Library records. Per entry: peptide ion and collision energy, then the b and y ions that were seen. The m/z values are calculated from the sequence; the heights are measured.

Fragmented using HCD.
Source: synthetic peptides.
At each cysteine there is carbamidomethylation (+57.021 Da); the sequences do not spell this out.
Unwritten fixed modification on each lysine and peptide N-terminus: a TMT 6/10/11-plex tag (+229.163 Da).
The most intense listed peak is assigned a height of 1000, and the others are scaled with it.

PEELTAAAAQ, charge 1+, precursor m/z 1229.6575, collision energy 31
BEGIN PEAKS
456.266: 220 "b2"
585.308: 560 "b3"
698.392: 490 "b4"
799.440: 590 "b5"
870.477: 740 "b6"
941.514: 1000 "b7"
1012.551: 800 "b8"
1083.588: 440 "b9"
END PEAKS

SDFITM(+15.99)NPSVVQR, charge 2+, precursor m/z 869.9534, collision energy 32
BEGIN PEAKS
175.119: 375 "y1"
303.178: 62 "y2"
317.202: 188 "b1"
402.246: 125 "y3"
432.229: 1000 "b2"
579.298: 438 "b3"
685.399: 375 "y6"
692.382: 438 "b4"
793.429: 250 "b5"
799.442: 188 "y7"
940.465: 188 "b6"
1047.525: 188 "y9"
1054.508: 188 "b7"
1307.678: 125 "y11"
END PEAKS

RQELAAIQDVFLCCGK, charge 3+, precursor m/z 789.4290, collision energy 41
BEGIN PEAKS
322.190: 110 "b3(2+)"
376.276: 260 "y1"
377.183: 30 "y4(2+)"
378.732: 50 "b4(2+)"
386.271: 50 "b1"
414.250: 190 "b5(2+)"
433.297: 290 "y2"
449.769: 310 "b6(2+)"
506.311: 140 "b7(2+)"
514.330: 10 "b2"
570.340: 160 "b8(2+)"
593.328: 290 "y3"
627.854: 1000 "b9(2+)"
643.372: 50 "b3"
677.388: 80 "b10(2+)"
750.922: 20 "b11(2+)"
753.359: 320 "y4"
756.457: 40 "b4"
827.494: 90 "b5"
866.443: 140 "y5"
898.531: 210 "b6"
1011.615: 60 "b7"
1013.511: 100 "y6"
1112.579: 20 "y7"
1139.673: 20 "b8"
1227.606: 10 "y8"
1254.700: 190 "b9"
1353.769: 20 "b10"
END PEAKS

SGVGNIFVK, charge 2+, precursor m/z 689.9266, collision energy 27
BEGIN PEAKS
317.202: 360 "b1"
374.224: 190 "b2"
376.276: 1000 "y1"
473.292: 600 "b3"
475.344: 450 "y2"
530.314: 200 "b4"
622.413: 770 "y3"
644.357: 460 "b5"
735.497: 220 "y4"
757.441: 670 "b6"
849.540: 150 "y5"
904.509: 620 "b7"
906.561: 770 "y6"
1003.577: 600 "b8"
1005.629: 120 "y7"
1062.651: 380 "y8"
END PEAKS

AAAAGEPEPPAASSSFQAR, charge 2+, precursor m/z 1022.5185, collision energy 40
BEGIN PEAKS
175.119: 200 "y1"
246.156: 50 "y2"
301.207: 580 "b1"
372.244: 680 "b2"
374.215: 40 "y3"
443.282: 660 "b3"
511.257: 40 "y10(2+)"
514.319: 380 "b4"
521.283: 60 "y4"
559.783: 40 "y11(2+)"
571.340: 420 "b5"
608.315: 60 "y5"
695.347: 70 "y6"
700.383: 540 "b6"
782.379: 70 "y7"
797.435: 60 "b7"
853.416: 90 "y8"
924.453: 60 "y9"
926.478: 290 "b8"
1021.506: 140 "y10"
1023.531: 20 "b9"
1118.559: 1000 "y11"
1247.601: 40 "y12"
1344.654: 440 "y13"
1530.718: 90 "y15"
1601.755: 80 "y16"
1672.792: 60 "y17"
1743.830: 50 "y18"
END PEAKS

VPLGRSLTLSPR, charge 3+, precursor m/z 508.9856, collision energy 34
BEGIN PEAKS
329.239: 750 "b1"
376.753: 500 "b5(2+)"
573.336: 250 "y5"
598.859: 1000 "y11(2+)"
627.393: 500 "b10(2+)"
686.420: 250 "y6"
END PEAKS

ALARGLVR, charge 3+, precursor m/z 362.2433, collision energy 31
BEGIN PEAKS
175.119: 960 "y1"
194.139: 30 "y3(2+)"
274.187: 290 "y2"
300.701: 50 "y5(2+)"
301.207: 530 "b1"
321.218: 300 "b4(2+)"
336.219: 70 "y6(2+)"
349.729: 210 "b5(2+)"
387.271: 130 "y3"
392.761: 330 "y7(2+)"
406.271: 670 "b6(2+)"
414.291: 860 "b2"
444.293: 1000 "y4"
455.805: 450 "b7(2+)"
485.328: 400 "b3"
784.515: 10 "y7"
811.535: 50 "b6"
END PEAKS